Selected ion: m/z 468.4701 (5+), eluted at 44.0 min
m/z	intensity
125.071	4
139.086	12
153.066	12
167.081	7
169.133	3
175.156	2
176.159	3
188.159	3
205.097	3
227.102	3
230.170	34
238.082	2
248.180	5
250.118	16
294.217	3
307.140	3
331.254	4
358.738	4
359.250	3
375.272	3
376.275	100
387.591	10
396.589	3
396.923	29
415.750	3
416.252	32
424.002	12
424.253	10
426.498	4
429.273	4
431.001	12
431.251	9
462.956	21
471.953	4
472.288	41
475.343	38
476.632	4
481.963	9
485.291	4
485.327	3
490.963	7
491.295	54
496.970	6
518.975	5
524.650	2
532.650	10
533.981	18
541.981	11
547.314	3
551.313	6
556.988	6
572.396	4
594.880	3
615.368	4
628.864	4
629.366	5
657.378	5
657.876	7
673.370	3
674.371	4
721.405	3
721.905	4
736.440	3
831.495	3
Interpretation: (tmt)-K(tmt)EDK(tmt)PEGQS(ph)PVK(tmt) (0.99)
Molecular formula: C89[13C]16H177N20[15N]4O32P
Mass error: +1.1 ppm
Matched intensity: 57%
Backbone bonds with an ion: 11 of 11
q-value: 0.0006
Precursor neutral mass: 2337.314 Da
Residues the ladder does not order: none
Matched peaks:
376.275 → y_1
475.343 → y_2
572.396 → y_3
294.217 → b_1^2+
358.738 → b_2^2+
831.495 → b_3
416.252 → b_3^2+
594.880 → b_4^2+
396.923 → b_4^3+
429.273 → b_5^3+
472.288 → b_6^3+
736.440 → b_7^2+
491.295 → b_7^3+
533.981 → b_8^3+
359.250 → y_1-NH3
227.102 → internal PE
230.170 → whole tag

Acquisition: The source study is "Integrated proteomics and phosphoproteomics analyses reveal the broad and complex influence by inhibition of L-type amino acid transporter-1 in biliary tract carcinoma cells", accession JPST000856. The origin of the sample is Homo sapiens. Sample details: strain: KKU-213; material: biliary tract cancer cells; extract: IMAC phosphopeptide enrichment. Cleavage enzyme: trypsin. Source instrument: Q Exactive.